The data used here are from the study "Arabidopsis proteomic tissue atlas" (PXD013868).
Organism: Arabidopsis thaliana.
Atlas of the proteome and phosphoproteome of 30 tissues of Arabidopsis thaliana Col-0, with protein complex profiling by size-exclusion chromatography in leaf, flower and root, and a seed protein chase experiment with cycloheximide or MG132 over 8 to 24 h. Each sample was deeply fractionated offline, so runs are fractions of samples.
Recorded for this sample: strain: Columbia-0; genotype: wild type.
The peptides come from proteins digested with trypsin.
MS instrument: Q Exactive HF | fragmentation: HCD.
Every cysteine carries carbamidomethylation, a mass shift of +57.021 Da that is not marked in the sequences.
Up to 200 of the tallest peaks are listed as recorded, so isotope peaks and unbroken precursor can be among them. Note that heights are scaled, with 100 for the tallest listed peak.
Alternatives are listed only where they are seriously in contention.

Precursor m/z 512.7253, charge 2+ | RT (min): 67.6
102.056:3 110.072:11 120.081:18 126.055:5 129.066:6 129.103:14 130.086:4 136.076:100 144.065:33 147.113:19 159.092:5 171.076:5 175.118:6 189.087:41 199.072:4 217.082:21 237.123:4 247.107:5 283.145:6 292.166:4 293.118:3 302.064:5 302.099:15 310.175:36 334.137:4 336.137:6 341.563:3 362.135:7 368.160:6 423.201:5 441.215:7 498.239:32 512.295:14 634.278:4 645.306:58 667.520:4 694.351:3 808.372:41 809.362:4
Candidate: DTYFGMYK (99%)
PTMs: none | Explained intensity: 73% | Backbone bonds with an ion: 6 of 7 | Precursor neutral mass: 1023.436 Da | Stretches of unproven order: D1-T2
Matched peaks: immonium F (120.081) | y1-H2O (129.103) | y1-NH3 (130.086) | immonium Y (136.076) | y1 (147.113) | a2 (189.087) | b2-H2O (199.072) | b2 (217.082) | y2-H2O (292.166) | y2 (310.175) | internal FGM (336.137) | b3-H2O (362.135) | internal YFG (368.160) | y3 (441.215) | y4 (498.239) | y5 (645.306) | y6 (808.372)